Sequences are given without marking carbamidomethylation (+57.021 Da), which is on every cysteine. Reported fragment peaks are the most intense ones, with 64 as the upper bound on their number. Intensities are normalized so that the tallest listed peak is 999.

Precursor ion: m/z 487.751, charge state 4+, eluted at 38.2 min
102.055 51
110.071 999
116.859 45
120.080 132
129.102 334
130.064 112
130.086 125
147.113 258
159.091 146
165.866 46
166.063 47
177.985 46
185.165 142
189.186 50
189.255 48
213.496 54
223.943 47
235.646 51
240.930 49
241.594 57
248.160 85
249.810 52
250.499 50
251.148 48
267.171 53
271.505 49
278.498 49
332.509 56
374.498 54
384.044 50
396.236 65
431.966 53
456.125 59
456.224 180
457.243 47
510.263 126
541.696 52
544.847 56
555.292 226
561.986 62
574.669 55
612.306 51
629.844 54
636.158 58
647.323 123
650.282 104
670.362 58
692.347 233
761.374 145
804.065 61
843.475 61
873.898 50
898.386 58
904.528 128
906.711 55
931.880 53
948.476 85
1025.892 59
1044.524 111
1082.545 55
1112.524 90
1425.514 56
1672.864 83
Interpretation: [Acetyl]-RGAEVHLVPWNHDFTK
How sure: fairly high
Mods: acetylation on the N-terminus | Molecular formula: C89H130N26O24 | Theoretical neutral mass: 1946.9751 Da | Intensity explained: 51% | Protein: Carbamoyl-phosphate synthase [ammonia], mitochondrial (CPS1, P31327) | Organism: Homo sapiens | Neutral mass: 1946.975 Da | Residues the ladder does not order: R1-E4, L7-W10, D13-F14
Peak identities:
* 102.055 = Imm-E
* 110.071 = Imm-H
* 120.080 = Imm-F
* 129.102 = y1-H2O
* 130.086 = y1-NH3
* 147.113 = y1
* 159.091 = Imm-W
* 248.160 = y2
* 456.224 = b4
* 510.263 = y4
* 555.292 = b5
* 647.323 = y5
* 692.347 = b6
* 761.374 = y6

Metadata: The sample analysed here came from Homo sapiens. The proteins had been digested by trypsin. Fragmented using HCD.